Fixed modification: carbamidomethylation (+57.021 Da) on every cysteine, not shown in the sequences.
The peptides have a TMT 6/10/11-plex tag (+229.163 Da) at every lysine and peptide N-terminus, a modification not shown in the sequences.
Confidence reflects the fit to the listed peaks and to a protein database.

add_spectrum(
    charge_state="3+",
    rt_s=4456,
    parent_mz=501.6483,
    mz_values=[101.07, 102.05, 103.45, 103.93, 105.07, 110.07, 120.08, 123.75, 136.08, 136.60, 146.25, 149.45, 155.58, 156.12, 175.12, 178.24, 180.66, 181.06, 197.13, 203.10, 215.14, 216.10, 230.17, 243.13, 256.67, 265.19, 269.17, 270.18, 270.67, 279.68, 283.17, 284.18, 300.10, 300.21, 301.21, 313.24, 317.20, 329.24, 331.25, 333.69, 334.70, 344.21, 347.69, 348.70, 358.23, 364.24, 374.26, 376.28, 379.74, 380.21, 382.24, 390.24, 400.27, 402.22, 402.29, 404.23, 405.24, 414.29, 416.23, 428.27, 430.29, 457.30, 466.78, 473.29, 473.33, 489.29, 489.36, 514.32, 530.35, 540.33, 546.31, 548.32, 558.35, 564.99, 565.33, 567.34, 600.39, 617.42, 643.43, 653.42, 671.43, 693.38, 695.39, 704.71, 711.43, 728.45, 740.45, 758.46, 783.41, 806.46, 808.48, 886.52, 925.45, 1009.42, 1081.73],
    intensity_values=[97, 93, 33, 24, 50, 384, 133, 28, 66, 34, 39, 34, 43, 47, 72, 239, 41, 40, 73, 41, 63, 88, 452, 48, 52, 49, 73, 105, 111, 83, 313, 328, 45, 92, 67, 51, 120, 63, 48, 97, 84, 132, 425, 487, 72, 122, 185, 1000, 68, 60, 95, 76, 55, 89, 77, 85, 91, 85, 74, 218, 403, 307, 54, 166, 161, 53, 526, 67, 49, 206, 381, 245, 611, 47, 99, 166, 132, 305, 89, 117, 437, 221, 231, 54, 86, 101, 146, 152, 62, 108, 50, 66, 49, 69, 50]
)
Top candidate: NLTLSQQLK
Probability correct: 99%
Molecular formula: C61[13C]8H121N15[15N]2O19
Share of listed intensity explained: 36%
Source protein: Phosphoglucomutase 2 (PGM2, A0ABI7YVM4)
Observed mass: 1501.923 Da
Order not shown by the fragments: none
Ions assigned:
- 101.07: imm. Q
- 230.17: whole tag
- 344.21: b1
- 376.28: y1
- 457.30: b2
- 489.36: y2
- 530.35: a3
- 540.33: b3-H2O
- 558.35: b3
- 600.39: y3-NH3
- 617.42: y3
- 643.43: a4
- 653.42: b4-H2O
- 671.43: b4
- 728.45: y4-NH3
- 740.45: b5-H2O
- 758.46: b5
- 886.52: b6

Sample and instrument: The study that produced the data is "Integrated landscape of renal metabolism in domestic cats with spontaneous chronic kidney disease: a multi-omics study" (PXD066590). Species of origin: Felis catus. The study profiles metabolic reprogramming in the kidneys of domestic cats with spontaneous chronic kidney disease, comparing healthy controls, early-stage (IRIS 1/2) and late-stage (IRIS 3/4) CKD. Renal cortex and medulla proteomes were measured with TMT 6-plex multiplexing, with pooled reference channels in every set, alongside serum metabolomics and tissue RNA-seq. Sample conditions: material: kidney medulla. Digested with trypsin. Spectra from Orbitrap Fusion Lumos.